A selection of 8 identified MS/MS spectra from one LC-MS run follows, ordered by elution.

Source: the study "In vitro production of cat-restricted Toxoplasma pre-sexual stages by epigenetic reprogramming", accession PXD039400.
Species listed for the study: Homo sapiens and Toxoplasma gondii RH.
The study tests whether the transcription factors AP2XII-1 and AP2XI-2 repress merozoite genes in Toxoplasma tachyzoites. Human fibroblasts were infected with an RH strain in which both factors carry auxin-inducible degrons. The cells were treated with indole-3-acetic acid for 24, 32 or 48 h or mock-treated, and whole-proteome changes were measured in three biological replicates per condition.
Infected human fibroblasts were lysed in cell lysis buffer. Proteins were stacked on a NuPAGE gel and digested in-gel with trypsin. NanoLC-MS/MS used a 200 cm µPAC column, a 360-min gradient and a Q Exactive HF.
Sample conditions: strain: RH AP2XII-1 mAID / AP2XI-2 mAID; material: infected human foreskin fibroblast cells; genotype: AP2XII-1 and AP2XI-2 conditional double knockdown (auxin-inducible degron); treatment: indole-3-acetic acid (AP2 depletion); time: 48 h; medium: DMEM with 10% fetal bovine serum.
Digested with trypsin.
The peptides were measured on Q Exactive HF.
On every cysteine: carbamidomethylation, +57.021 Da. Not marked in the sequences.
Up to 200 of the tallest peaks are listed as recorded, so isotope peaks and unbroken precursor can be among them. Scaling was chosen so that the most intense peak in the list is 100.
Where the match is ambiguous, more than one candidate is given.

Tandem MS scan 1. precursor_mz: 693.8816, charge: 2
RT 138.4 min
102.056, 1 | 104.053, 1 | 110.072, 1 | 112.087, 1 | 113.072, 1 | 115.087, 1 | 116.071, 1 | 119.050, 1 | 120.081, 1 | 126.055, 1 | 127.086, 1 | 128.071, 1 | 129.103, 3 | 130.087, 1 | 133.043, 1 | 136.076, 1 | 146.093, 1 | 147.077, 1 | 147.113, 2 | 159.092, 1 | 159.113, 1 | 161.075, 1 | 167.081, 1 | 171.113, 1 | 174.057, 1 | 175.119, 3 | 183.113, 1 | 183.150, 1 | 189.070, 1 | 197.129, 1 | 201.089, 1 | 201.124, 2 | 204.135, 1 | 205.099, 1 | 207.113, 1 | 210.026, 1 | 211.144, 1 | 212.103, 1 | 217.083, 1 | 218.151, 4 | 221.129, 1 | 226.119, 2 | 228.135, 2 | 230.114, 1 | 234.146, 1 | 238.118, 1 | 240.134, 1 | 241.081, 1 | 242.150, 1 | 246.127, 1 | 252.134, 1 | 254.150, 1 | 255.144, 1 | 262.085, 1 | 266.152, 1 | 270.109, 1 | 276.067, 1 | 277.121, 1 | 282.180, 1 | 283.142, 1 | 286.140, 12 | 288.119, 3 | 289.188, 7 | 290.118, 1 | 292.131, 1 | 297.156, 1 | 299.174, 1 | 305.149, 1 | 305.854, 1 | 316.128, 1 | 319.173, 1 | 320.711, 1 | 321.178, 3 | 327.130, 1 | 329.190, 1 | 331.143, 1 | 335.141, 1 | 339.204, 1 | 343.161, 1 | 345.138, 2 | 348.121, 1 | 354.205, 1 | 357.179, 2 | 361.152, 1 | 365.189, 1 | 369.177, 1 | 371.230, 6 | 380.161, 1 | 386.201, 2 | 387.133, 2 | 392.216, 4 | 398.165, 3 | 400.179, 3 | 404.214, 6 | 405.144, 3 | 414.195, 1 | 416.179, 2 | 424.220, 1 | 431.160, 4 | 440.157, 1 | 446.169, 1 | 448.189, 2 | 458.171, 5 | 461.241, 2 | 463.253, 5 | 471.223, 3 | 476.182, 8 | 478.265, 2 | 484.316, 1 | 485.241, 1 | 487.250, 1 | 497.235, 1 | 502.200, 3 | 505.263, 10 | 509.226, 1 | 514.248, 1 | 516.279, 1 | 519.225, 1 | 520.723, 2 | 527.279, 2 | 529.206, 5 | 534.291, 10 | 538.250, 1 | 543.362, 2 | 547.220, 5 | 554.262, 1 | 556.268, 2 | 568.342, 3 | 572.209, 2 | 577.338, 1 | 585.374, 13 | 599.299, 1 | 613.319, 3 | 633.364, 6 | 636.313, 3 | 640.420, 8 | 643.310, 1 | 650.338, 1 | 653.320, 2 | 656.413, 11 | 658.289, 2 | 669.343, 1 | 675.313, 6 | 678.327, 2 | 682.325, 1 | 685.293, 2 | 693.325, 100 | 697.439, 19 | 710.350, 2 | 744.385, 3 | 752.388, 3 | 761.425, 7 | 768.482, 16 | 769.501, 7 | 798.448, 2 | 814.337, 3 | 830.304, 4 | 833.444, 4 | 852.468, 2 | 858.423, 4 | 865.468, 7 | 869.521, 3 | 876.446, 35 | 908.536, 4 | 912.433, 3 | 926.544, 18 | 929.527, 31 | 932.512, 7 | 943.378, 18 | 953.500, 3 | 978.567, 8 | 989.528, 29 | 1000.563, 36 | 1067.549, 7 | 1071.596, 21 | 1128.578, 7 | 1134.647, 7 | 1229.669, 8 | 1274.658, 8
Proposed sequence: GVSAAACLAPSLLR picked at isotope +1 - secure, 99%
Modified residues: only the fixed ones | Protein match: TPR domain-containing protein (BN1205_083045, V4Z0B6) | Stretches of unproven order: G1-V2, S3-A4, P10-L13
Assigned peaks:
ion	m/z
imm R-NH3	112.087
a2	129.103
imm C(cam)	133.043
y1	175.119
internal SAA-H2O	212.103
b3-H2O	226.119
internal SAA	230.114
internal LAP	282.180
b4-H2O	297.156
b5	386.201
y5-NH3	568.342
y5	585.374
y6	656.413
y7	769.501
y8	929.527
y9	1000.563
y10	1071.596
y12	1229.669

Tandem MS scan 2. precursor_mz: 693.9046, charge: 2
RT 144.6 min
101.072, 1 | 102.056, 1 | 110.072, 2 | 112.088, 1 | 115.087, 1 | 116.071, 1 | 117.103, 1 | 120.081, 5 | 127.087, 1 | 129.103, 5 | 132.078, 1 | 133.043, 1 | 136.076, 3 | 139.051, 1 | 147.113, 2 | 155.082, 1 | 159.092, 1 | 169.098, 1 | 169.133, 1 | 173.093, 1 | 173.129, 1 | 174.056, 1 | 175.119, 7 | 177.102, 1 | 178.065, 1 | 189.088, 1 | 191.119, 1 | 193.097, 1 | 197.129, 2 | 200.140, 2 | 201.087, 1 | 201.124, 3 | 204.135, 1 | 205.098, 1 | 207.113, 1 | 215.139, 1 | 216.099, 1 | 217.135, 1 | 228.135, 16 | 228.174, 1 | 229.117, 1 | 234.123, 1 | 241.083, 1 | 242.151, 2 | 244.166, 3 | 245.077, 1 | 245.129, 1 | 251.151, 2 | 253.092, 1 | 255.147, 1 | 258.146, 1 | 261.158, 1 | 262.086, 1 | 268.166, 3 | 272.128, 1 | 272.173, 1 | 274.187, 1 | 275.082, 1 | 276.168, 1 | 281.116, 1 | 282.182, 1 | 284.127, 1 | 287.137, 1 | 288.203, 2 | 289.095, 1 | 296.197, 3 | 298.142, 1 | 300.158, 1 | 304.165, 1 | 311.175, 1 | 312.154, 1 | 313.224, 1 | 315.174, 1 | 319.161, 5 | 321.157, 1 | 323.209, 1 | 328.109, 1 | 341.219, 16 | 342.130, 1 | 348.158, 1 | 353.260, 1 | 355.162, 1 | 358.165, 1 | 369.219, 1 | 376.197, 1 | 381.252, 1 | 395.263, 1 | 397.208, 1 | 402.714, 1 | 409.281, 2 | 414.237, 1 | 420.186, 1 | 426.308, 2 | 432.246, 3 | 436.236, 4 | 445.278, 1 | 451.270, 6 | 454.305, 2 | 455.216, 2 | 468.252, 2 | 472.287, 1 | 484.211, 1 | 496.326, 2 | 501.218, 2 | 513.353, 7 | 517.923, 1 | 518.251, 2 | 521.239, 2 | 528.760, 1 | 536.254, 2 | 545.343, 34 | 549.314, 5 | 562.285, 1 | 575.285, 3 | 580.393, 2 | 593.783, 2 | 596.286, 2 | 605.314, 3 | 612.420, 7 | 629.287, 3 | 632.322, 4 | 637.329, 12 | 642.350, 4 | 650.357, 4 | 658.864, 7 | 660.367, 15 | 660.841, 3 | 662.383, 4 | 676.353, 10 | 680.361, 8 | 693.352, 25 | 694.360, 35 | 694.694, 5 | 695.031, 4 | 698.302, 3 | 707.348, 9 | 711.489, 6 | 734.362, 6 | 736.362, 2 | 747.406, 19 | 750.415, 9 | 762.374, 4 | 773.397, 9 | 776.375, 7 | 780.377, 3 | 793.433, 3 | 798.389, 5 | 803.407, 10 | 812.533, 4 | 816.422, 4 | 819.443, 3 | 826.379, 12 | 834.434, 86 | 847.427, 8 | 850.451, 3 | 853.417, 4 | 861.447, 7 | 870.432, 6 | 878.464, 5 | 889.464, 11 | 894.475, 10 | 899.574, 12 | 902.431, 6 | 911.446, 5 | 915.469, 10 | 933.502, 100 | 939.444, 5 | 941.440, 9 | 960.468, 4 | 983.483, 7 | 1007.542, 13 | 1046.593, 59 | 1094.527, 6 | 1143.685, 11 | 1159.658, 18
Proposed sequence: LNLLVSSN[Deamidated]GTVLR - secure, 99%
Modified residues: deamidation on N8 | Protein match: Mu1 adaptin (BN1205_083530, A0A0F7V451) | Stretches of unproven order: L1-N2, G9-V11
Assigned peaks:
ion	m/z
imm R-NH3	112.088
internal TV-CO	173.129
y1	175.119
a2	200.140
internal TV	201.124
b2	228.135
internal GTV	258.146
y2	288.203
a3	313.224
b3-H2O	323.209
b3	341.219
a4	426.308
b4	454.305
y5	545.343
y6-H2O	642.350
y6	660.367
y7	747.406
y8-H2O	816.422
y8	834.434
y9	933.502
y10	1046.593
y11	1159.658

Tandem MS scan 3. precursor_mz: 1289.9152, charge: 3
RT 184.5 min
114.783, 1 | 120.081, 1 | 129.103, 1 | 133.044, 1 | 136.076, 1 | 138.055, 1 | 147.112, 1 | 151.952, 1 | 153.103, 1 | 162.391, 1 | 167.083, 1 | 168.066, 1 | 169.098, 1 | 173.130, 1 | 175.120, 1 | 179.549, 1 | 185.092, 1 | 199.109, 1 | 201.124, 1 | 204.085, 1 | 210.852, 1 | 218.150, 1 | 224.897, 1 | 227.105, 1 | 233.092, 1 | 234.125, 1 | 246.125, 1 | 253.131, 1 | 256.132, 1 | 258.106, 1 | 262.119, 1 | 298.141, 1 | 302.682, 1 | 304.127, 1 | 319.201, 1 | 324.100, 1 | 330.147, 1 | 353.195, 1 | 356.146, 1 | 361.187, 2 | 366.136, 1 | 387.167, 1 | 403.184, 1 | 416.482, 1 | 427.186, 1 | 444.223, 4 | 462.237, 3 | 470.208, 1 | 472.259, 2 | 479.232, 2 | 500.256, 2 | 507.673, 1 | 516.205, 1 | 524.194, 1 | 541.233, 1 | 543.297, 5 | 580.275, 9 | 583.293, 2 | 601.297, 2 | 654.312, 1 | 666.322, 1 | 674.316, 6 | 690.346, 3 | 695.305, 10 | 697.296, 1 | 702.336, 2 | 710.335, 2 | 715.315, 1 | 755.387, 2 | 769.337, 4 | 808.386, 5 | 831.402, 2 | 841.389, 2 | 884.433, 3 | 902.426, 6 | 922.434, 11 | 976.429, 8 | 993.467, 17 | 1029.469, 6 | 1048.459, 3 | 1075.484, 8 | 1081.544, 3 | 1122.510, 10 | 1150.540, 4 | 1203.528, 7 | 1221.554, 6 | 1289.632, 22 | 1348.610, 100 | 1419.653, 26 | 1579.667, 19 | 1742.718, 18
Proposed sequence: NFVTVECGSVGAPMTGITTAEYCAPEEANLDTCTAK picked at isotope +3 - probable, 90%
Modified residues: only the fixed ones | Stretches of unproven order: N1-F2, V5-E6, C7-G11, P13-E21, P25-E26
Assigned peaks:
ion	m/z
imm F	120.081
y1-H2O	129.103
imm C(cam)	133.044
imm Y	136.076
y1	147.112
internal AP	169.098
internal PE-CO	199.109
y2-NH3	201.124
y2	218.150
internal PE	227.105
a2	234.125
b2	262.119
internal APE	298.141
y3	319.201
internal YC	324.100
internal PMT	330.147
internal PEE	356.146
b3	361.187
internal PMTG	387.167
internal TTAE	403.184
internal APEE	427.186
b4-H2O	444.223
b4	462.237
y4	479.232
internal PMTGI	500.256
b5-H2O	543.297
y5	580.275
internal PEEANL	654.312
b6	690.346
y6	695.305
y13++	710.335
y7	808.386
y8	922.434
b9-H2O	976.429
y9	993.467
b10-H2O	1075.484
y10	1122.510
b11	1150.540
b12-H2O	1203.528
b12	1221.554
y12	1348.610
y13	1419.653
y14	1579.667
y15	1742.718

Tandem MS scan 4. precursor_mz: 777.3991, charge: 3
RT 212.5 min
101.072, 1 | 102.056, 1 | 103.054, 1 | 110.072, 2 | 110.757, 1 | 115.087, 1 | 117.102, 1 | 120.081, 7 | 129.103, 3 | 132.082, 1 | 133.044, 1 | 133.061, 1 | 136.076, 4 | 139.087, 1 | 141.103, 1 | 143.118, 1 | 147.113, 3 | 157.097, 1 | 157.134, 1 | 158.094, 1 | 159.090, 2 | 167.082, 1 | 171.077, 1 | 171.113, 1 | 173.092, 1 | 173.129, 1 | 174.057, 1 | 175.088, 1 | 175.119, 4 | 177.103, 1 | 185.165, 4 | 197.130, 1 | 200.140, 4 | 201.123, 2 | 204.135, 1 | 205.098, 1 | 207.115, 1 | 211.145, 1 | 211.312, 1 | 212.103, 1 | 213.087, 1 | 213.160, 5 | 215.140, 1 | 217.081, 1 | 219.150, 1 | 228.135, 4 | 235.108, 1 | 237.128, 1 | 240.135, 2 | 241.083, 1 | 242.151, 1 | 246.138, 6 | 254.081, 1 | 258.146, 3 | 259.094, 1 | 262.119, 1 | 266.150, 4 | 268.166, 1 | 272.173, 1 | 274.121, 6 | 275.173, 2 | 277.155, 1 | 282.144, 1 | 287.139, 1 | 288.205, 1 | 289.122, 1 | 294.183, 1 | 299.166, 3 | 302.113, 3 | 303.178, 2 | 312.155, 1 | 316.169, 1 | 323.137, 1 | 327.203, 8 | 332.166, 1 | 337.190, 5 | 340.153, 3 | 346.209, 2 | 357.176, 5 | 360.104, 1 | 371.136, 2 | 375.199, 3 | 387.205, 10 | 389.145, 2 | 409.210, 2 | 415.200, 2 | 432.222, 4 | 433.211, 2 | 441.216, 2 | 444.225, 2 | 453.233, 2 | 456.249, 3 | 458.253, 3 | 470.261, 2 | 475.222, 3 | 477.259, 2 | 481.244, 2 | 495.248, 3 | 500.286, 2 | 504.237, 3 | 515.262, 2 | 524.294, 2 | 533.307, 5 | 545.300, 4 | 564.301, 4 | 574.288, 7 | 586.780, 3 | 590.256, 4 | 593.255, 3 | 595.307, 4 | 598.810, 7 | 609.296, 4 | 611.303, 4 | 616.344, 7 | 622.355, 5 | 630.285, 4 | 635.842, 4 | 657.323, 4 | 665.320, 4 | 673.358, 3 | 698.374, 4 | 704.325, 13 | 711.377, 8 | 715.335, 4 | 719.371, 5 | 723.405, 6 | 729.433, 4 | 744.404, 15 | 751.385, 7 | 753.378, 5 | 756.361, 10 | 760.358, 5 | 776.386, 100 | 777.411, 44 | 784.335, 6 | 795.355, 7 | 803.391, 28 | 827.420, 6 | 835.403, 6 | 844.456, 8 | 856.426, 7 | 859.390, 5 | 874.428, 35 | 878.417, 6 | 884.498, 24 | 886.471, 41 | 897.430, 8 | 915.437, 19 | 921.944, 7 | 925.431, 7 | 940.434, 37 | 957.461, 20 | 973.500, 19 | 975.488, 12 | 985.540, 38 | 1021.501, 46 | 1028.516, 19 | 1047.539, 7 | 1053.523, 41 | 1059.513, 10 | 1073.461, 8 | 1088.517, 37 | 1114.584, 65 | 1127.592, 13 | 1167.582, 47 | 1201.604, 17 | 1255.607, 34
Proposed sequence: TGHAQYGSLLVLDEDLALEQR picked at isotope +2 - secure, 99%
Modified residues: none | Protein match: tRNA (cytosine(38)-C(5))-methyltransferase (BN1205_103475, A0A0F7USX7) | Stretches of unproven order: T1-L9
Assigned peaks:
ion	m/z
imm Q	101.072
imm E	102.056
imm H	110.072
imm Y	136.076
y1-NH3	158.094
b4-H2O++	175.088
y1	175.119
y2	303.178
y3-NH3	415.200
y3	432.222
y4	545.300
b11++	564.301
y5	616.344
y12-H2O++	698.374
y6	729.433
b8-H2O	784.335
y7-NH3	827.420
y7	844.456
b9-H2O	897.430
b9	915.437
y8	973.500
b10	1028.516
y9	1088.517
b11	1127.592
y10	1201.604

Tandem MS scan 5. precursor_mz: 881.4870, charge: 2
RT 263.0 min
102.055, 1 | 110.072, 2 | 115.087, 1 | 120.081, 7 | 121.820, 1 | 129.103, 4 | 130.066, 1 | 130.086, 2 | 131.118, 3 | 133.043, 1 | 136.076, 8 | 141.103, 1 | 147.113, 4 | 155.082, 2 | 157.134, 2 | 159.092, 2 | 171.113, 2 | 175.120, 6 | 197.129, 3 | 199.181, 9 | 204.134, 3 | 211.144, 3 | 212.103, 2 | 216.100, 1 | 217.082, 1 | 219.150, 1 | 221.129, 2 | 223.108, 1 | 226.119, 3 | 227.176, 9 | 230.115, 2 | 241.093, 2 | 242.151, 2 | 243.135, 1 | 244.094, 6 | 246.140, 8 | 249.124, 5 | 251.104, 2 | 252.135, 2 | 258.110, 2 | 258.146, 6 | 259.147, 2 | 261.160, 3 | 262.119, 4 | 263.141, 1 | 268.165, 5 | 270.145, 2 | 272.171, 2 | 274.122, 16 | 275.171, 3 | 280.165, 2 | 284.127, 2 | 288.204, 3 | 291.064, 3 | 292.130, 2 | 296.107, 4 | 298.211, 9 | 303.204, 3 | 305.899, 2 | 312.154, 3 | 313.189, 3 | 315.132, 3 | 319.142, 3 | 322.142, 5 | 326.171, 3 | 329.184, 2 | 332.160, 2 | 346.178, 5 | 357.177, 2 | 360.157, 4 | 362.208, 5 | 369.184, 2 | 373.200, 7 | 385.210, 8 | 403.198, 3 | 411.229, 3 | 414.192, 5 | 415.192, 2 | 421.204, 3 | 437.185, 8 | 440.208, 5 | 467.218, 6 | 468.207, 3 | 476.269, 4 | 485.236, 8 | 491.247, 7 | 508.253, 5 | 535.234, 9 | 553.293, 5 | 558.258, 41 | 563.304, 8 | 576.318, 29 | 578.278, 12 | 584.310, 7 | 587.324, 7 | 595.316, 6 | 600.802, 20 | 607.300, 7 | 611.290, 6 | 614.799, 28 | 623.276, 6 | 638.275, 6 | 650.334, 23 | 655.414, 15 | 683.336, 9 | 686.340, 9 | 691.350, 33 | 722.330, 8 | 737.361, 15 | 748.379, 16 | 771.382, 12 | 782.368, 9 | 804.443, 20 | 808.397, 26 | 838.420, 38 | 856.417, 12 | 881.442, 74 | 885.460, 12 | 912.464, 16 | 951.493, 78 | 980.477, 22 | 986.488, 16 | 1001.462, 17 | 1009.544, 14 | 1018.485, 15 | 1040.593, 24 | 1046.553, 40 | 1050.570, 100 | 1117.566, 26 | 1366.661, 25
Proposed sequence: ILAAENVVLFDCLVGK picked at isotope +1 - probable, 95%
Modified residues: only the fixed ones | Protein match: TPR repeat region protein (BN1205_076455, A0A0F7V180) | Stretches of unproven order: A4-V7, C12-L13
Assigned peaks:
ion	m/z
imm E	102.055
imm F	120.081
y1-H2O	129.103
y1-NH3	130.086
imm C(cam)	133.043
y1	147.113
a2	199.181
y2	204.134
b2	227.176
b3	298.211
y3	303.204
internal NVV	313.189
internal AEN	315.132
internal LAAE	385.210
y5	576.318
b6-NH3	595.316
y6	691.350
y7	838.420
y8	951.493
y9	1050.570

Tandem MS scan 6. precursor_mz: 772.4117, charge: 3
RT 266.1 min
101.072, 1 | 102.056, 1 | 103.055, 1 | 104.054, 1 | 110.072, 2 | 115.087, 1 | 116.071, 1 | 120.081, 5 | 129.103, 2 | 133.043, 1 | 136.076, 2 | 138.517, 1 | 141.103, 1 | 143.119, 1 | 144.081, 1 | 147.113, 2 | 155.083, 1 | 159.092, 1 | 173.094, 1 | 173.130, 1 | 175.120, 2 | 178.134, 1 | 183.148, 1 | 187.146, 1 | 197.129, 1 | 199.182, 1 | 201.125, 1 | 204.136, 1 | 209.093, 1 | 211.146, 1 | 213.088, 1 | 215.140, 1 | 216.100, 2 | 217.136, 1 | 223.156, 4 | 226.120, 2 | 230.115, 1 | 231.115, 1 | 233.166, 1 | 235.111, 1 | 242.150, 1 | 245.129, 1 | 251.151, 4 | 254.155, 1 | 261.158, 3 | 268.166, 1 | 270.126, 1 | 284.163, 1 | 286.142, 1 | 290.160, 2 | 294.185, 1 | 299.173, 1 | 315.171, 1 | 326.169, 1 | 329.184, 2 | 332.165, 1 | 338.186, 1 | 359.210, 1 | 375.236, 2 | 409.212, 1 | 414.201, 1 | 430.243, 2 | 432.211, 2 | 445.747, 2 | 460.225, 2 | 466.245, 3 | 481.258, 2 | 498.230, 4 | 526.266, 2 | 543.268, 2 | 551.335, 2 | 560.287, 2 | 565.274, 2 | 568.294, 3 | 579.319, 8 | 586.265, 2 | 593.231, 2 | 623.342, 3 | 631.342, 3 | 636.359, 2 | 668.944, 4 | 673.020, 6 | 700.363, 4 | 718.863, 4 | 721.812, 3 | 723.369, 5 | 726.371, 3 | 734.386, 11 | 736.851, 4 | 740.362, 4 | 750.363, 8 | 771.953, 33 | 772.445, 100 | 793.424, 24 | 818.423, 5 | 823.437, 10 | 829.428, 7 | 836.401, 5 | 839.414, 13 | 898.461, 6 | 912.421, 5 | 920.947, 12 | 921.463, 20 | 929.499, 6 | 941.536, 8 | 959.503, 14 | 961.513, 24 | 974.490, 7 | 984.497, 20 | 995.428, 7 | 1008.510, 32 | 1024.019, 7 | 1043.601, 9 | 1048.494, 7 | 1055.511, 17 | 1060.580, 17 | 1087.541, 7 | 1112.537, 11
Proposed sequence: HLSQLVDPAVFFHAYDVINK picked at isotope +2 - secure, 99%
Modified residues: none | Stretches of unproven order: H1-L2, H13-D16, V17-I18
Assigned peaks:
ion	m/z
imm Q	101.072
imm H	110.072
imm F	120.081
y1-H2O	129.103
imm Y	136.076
y1	147.113
a2	223.156
b2	251.151
y2	261.158
internal PAV	268.166
b5++	290.160
internal LSQ	329.184
b3	338.186
b8++	445.747
b4	466.245
b9++	481.258
a5	551.335
b5	579.319
y6-NH3	734.386
b7	793.424
y14++	818.423
b16++	920.947
y8	959.503
b9	961.513
b10	1060.580

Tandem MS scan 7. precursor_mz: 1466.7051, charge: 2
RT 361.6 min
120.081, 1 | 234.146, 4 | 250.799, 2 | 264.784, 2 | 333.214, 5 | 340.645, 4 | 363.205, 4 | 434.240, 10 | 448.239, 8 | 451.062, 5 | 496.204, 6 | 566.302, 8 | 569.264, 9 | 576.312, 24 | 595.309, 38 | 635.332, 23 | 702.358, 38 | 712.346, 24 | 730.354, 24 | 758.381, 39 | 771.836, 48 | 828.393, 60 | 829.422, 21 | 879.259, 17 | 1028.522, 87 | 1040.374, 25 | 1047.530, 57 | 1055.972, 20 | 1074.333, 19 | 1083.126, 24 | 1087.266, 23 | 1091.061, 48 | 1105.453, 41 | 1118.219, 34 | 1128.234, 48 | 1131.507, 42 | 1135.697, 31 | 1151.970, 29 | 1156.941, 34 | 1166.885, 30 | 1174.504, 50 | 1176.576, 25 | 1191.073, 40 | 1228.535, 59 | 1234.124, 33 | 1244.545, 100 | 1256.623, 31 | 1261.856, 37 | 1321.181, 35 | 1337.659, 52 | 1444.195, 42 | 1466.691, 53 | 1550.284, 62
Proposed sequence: FVGTSTHPEDNIEDLVEAFAYFDVSK picked at isotope +2 - probable, 90%
Modified residues: none | Protein match: Calmodulin (BN1205_076770, A0A0F7V1A1) | Stretches of unproven order: F1-H7, P8-D14, A18-F19, S25-K26
Assigned peaks:
ion	m/z
imm F	120.081
y2	234.146
y3	333.214
y4	448.239
y5	595.309
a7	702.358
b7-H2O	712.346
b7	730.354
y6	758.381
b14++	771.836
b15++	828.393
y7	829.422
y9	1047.530
y10	1176.576

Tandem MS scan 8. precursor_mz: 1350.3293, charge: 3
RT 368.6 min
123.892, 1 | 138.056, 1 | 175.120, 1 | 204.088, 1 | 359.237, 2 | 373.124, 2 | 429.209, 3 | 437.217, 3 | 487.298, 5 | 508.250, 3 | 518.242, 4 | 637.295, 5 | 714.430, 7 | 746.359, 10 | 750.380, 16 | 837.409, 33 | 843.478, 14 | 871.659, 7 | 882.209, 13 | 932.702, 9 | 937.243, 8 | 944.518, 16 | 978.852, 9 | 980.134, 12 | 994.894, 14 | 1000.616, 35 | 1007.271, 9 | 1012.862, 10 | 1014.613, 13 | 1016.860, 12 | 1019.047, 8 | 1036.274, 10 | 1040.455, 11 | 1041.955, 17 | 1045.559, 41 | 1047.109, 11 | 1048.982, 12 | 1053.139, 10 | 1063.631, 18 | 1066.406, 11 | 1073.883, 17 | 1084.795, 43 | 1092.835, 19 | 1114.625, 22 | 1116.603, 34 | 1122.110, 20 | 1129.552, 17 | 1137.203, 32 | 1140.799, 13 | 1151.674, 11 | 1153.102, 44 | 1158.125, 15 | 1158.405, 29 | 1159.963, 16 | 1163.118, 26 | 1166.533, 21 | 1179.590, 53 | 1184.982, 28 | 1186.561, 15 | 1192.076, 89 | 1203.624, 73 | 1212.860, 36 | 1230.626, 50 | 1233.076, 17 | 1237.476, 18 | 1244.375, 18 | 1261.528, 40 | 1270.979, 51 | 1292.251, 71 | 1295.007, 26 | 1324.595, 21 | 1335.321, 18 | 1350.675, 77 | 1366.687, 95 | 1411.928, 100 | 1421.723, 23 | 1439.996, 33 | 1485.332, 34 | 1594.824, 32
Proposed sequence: HAEVAELSPDCLLSDPSPFCLIDLYSATTEQVQALR picked at isotope +3 - probable, 90%
Modified residues: only the fixed ones | Protein match: Histone arginine methyltransferase PRMT3 (BN1205_056120, B9QIS1) | Stretches of unproven order: H1-V4, P9-I22, D23-L24, Q31-V32, A34-L35
Assigned peaks:
ion	m/z
y1	175.120
y3	359.237
b4	437.217
y4	487.298
b5	508.250
internal PFCL	518.242
b6	637.295
y6	714.430
internal PFCLID	746.359
b7	750.380
b8	837.409
y7	843.478
y8	944.518
y9	1045.559
y10	1116.603
y11	1203.624
y12	1366.687
y14	1594.824